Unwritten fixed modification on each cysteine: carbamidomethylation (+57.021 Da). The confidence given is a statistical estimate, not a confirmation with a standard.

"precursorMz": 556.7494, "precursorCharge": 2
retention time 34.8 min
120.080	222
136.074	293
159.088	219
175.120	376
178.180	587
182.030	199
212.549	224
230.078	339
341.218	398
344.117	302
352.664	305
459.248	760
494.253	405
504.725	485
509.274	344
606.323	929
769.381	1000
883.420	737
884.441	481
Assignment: DNNYFFHR
Confidence in the match: 0.99
Mods: none | Error: +0.6 ppm | Bond coverage: 5 of 7 | Neutral mass: 1111.484 Da | Residues whose order the peaks leave open: D1-N2, F6-H7
Ion assignments:
ion	m/z
Imm-F	120.080
Imm-Y	136.074
y1	175.120
b2	230.078
b3	344.117
y3	459.248
y4	606.323
y5	769.381
y6	883.420

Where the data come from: Species of origin: Drosophila melanogaster. Recorded for this sample: strain: S2 cells; material: nuclear extract; extract: immunoprecipitation eluate. Digestion protease: trypsin. The mass spectrometer used for acquisition was Orbitrap Fusion Lumos.